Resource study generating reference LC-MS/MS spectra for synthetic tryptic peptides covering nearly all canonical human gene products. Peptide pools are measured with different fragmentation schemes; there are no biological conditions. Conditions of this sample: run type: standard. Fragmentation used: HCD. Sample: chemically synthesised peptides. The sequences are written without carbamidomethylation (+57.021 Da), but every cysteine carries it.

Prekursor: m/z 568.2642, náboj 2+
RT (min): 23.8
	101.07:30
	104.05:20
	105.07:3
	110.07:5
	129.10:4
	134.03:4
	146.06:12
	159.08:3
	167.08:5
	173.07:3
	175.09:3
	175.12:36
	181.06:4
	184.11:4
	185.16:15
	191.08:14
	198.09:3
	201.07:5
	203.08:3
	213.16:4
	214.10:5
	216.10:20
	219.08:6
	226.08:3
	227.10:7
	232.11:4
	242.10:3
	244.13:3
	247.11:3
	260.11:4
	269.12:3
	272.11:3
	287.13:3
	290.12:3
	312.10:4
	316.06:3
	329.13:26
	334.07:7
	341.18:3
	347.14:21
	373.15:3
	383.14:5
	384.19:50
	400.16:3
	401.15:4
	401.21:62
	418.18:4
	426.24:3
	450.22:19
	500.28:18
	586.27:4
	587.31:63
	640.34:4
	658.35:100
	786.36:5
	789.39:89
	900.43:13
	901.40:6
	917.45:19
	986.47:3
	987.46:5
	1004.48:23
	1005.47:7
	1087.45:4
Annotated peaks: 101.07: immonium Q, 104.05: immonium M, 159.08: int(AS), 175.09: int(MA-CO), 175.12: y1, 191.08: a2, 198.09: int(SQ-H2O), 201.07: b2-H2O, 203.08: int(MA), 216.10: int(SQ), 219.08: b2, 227.10: int(PE), 232.11: int(QM-CO), 260.11: int(QM), 272.11: int(MAS-H2O), 287.13: y2-NH3, 290.12: int(MAS), 329.13: b3-H2O, 347.14: b3, 384.19: y3-NH3, 401.21: y3, 418.18: int(SQMA), 450.22: y8-H2O^2, 500.28: y4, 587.31: y5, 640.34: y6-H2O, 658.35: y6, 789.39: y7, 900.43: y8-NH3, 917.45: y8, 986.47: y9-H2O, 987.46: y9-NH3, 1004.48: y9
Assignment: MSQMASVPER
Estimated confidence: very strong
Calculated monoisotopic mass: 1134.5162 Da
Share of listed intensity explained: 82%
Precursor neutral mass: 1134.514 Da
Stretches of unproven order: P8-E9